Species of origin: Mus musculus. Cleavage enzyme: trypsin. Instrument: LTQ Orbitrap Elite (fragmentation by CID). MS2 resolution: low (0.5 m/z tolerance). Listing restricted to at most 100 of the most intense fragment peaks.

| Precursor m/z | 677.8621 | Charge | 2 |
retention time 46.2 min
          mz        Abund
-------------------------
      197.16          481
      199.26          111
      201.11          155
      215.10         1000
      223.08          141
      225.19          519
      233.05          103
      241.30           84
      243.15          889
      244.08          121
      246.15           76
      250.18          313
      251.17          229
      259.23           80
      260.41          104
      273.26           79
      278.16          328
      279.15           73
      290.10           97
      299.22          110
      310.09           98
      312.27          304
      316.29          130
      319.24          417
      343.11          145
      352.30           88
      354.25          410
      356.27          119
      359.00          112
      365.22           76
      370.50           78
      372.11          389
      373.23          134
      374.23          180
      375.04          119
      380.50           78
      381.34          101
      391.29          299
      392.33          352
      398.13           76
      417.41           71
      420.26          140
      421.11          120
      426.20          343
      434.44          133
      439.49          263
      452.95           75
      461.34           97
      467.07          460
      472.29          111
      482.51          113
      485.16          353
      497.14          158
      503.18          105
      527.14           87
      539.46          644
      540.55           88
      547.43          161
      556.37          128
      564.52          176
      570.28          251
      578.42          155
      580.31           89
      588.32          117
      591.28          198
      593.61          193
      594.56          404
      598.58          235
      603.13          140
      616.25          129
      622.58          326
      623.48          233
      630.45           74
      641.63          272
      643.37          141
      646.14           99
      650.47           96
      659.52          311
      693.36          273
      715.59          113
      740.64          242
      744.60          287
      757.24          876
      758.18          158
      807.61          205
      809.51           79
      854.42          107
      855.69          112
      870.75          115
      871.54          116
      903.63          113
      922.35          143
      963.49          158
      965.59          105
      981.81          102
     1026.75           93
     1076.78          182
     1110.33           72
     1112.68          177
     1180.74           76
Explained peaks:
ion	m/z
y2	312.27
y3	426.20
y4	539.46
y6	757.24
y9	1112.68
b2	243.15
b3	372.11
b4	485.16
b10	1180.74
b2-18	225.19
b3-18	354.25
b5-18	580.31
a2	215.10
b3 13C	373.23
y4 13C	540.55
y6 13C	758.18
Best hit: EIEILAM(+15.99)LNHR, probability 99%
Modified residues: oxidation on M7; Chemical formula: C58H99N17O18S; Calculated monoisotopic mass: 1353.7075 Da; Mass error: +1.6 ppm; Bonds covered: 8 of 10; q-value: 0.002; Protein: Testis-specific serine/threonine-protein kinase 1 (Tssk1b, Q61241); Residues: 60-70